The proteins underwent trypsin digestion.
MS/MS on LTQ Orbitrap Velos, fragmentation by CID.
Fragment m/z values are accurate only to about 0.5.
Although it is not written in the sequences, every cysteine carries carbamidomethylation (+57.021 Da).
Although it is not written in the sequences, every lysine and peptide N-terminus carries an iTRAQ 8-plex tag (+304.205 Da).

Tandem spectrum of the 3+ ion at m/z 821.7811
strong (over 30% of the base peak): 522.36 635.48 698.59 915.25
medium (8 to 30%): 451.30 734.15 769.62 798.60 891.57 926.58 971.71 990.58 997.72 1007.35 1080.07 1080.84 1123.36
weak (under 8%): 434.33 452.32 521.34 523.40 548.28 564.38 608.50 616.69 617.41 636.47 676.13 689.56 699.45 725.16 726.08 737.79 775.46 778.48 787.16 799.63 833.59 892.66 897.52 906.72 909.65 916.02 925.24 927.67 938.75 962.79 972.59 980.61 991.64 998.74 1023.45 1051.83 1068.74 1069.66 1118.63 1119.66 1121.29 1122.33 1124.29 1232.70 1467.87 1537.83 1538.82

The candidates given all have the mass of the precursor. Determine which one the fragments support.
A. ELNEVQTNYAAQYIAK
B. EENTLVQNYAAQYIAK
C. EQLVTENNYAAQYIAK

B
Matched b and y fragment ions: 12 for A, 17 for B and 12 for C.

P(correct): 99%
What each peak is: 451.30 -> y1 | 452.32 -> y1 isotope | 522.36 -> y2 | 523.40 -> y2 isotope | 635.48 -> y3 | 636.47 -> y3 isotope | 698.59 -> b9++ | 734.15 -> b10++ | 769.62 -> b11++ | 787.16 -> y11++ | 798.60 -> y4 | 799.63 -> y4 isotope | 833.59 -> b12++ | 891.57 -> b5 | 892.66 -> b5 isotope | 909.65 -> y5-NH3 | 915.25 -> b13++ | 926.58 -> y5 | 927.67 -> y5 isotope | 971.71 -> b14++ | 980.61 -> y6-NH3 | 990.58 -> b6 | 991.64 -> b6 isotope | 997.72 -> y6 | 998.74 -> y6 isotope | 1007.35 -> b15++ | 1068.74 -> y7 | 1069.66 -> y7 isotope | 1118.63 -> b7 | 1119.66 -> b7 isotope | 1232.70 -> b8 | 1537.83 -> b11 | 1538.82 -> b11 isotope